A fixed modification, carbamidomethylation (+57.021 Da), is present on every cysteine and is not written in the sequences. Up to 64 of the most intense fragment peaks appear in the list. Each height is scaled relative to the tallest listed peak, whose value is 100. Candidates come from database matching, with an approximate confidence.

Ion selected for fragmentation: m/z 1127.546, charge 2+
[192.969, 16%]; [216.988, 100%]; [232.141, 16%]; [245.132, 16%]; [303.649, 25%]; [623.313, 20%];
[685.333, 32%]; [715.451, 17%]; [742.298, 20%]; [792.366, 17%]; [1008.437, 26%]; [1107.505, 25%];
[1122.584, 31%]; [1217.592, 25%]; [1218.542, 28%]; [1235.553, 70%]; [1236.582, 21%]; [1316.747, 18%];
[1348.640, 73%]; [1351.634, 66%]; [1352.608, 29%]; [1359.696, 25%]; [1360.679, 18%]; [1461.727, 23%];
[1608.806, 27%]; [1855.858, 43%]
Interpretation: GELVSCFLIQVTDDMNSIGR (90%)
Chemical formula: C95H156N26O33S2; Intensity explained: 42%; Protein: Ribonucleoside-diphosphate reductase (nrdE, A0AAX1K5T3); Position in protein: 167-186; Species: Streptococcus mutans; Observed mass: 2253.077 Da; Order taken from the database: G1-V4, S5-C6, T12-D13, D14-I18, G19-R20
What each peak is: y(2) = 232.141, y(7) = 792.366, y(9) = 1008.437, y(10) = 1107.505, y(11)-NH3 = 1218.542, y(11) = 1235.553, y(12) = 1348.640, y(13) = 1461.727, y(14) = 1608.806, y(16) = 1855.858

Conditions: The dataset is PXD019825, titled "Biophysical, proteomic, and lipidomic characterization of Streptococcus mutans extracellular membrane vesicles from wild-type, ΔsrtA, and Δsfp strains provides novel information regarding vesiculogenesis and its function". Sample from Streptococcus mutans serotype C. Conditions of this sample: material: cytoplasmic membrane; medium: Terleckyj defined medium; genotype: sfp deletion. Digested with trypsin. MS/MS acquired on Q Exactive HF.